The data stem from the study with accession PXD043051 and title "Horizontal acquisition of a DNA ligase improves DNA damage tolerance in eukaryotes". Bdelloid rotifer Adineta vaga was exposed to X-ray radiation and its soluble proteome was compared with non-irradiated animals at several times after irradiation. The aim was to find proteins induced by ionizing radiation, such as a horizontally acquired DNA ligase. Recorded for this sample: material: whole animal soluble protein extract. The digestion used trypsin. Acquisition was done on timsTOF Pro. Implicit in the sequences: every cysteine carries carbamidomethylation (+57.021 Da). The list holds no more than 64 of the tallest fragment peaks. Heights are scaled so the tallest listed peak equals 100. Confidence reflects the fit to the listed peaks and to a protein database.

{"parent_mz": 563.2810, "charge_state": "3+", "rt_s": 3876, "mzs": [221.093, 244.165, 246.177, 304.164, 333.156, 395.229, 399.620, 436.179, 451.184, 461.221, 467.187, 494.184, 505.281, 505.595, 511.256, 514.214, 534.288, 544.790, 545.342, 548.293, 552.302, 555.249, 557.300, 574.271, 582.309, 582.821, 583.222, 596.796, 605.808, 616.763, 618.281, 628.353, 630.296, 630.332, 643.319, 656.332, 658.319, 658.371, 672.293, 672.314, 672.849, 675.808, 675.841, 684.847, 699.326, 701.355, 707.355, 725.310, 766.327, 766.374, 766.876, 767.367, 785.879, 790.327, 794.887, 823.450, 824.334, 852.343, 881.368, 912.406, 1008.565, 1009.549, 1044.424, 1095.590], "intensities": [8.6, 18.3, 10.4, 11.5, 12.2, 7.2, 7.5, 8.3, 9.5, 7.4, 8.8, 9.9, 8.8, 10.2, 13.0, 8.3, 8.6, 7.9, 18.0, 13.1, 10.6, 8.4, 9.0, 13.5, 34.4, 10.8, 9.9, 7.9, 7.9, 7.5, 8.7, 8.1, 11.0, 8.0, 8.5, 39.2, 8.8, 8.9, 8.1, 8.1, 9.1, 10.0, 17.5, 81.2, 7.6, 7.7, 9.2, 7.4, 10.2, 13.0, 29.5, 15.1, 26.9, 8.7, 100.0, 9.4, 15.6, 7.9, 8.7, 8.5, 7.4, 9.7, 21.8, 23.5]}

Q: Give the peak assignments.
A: {"246.177": "y(2)", "545.342": "y(4)", "823.450": "y(6)", "1008.565": "y(8)", "1095.590": "y(9)", "548.293": "y(9)++", "605.808": "y(10)++", "656.332": "y(11)++", "684.847": "y(12)++", "766.374": "y(13)++", "511.256": "y(13)+++", "794.887": "y(14)++", "596.796": "y(10)-H2O++", "675.841": "y(12)-H2O++", "785.879": "y(14)-H2O++", "221.093": "internal GY"}

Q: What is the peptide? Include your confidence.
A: {"VGYGTDSGKDYWLVK": "confident, 99%"}